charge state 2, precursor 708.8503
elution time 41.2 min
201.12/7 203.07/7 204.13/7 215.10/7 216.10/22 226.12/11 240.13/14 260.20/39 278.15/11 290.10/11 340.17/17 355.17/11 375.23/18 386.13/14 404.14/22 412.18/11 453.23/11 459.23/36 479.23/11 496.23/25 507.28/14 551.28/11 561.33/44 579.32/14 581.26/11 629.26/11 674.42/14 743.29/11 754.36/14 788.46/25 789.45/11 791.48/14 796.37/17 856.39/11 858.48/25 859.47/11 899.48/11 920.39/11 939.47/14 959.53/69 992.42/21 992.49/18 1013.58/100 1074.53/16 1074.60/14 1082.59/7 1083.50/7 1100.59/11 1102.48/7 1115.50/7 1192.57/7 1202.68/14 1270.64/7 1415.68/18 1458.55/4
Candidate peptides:
1. GGSDSPQNISVDIK | 99%
Bond coverage: 7 of 13
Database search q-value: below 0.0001
Residues whose order the peaks leave open: G1-D4, P6-Q7, S10-V11, I13-K14
Peak assignments:
| m/z | ion |
|---|---|
| 260.20 | y2 |
| 375.23 | y3 |
| 561.33 | y5 |
| 674.42 | y6 |
| 788.46 | y7 |
| 1013.58 | y9 |
| 507.28 | y9++ |
| 1100.59 | y10 |
| 404.14 | b5 |
| 629.26 | b7 |
| 743.29 | b8 |
| 856.39 | b9 |
| 899.48 | y8-NH3 |
| 1082.59 | y10-H2O |
| 386.13 | b5-H2O |

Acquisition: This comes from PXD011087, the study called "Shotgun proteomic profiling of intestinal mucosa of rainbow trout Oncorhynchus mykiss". Sample origin: Oncorhynchus mykiss. Posterior intestinal mucosa scraped, pooled from 3 fish, lysed in urea/thiourea/CHAPS buffer, FASP digestion with trypsin/Lys-C, iRT peptides spiked; microflow C18 LC on TripleTOF 5600+, information-dependent acquisition (Top-40) for library, SWATH for quantification. Experimental condition: material: posterior intestinal mucosa; treatment: mock exposure (sterile tryptic soya broth); time: 3 days post exposure; extract: FASP tryptic digest. Enzymatic digestion was performed using trypsin. Mass spectrometer: TripleTOF 5600.